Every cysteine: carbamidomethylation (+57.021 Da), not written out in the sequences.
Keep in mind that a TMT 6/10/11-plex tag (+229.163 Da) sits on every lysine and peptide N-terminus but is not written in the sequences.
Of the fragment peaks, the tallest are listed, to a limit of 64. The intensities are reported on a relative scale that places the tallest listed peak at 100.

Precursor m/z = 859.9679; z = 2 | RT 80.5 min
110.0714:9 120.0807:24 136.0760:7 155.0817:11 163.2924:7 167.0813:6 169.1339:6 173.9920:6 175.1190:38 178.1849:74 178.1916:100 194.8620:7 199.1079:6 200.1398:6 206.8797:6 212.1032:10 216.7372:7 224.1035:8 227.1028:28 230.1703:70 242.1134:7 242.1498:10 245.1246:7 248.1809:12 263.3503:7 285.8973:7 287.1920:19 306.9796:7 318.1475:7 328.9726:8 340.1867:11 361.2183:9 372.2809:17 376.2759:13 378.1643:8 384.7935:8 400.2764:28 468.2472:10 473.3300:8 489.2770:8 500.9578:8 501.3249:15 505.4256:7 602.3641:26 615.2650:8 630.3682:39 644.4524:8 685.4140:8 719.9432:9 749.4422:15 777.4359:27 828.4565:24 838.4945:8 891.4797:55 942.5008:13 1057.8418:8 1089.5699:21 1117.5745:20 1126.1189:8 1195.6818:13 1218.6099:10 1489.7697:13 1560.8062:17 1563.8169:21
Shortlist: {"GLTEFNPEIQVSR": "99%"}
Monoisotopic mass: 1717.9202 Da; Explained intensity: 50%; Bond coverage: 10 of 12; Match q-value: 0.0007; Precursor neutral mass: 1717.921 Da; Specificity: one end was not made by the enzyme
Assignments: {"y1": 175.1190, "y3": 361.2183, "y4": 489.2770, "y5": 602.3641, "y7": 828.4565, "y8": 942.5008, "y9": 1089.5699, "y10": 1218.6099, "b1": 287.1920, "b2": 400.2764, "b3": 501.3249, "b4": 630.3682, "b5": 777.4359, "b6": 891.4797, "b8": 1117.5745, "y2-17": 245.1246, "a2": 372.2809, "a3": 473.3300, "a5": 749.4422, "int. PEI": 340.1867, "int. TEF": 378.1643, "int. PEIQ": 468.2472, "immonium F": 120.0807, "tag ion": 230.1703}

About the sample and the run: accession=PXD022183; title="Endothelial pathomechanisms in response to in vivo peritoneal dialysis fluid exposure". Species sampled: Homo sapiens. The study examines how exposure to conventional glucose-based peritoneal dialysis fluid changes the proteome of peritoneal vascular endothelium. Omental arterioles were micro-dissected from biopsies of children on peritoneal dialysis and of age-matched controls with normal renal function, then compared by TMT multiplexed proteomics; a parallel in vitro endothelial cell model tested dialysis fluid with and without alanyl-glutamine. Cleavage enzyme: trypsin. The fragmentation method was HCD, and the measurements were made on Q Exactive.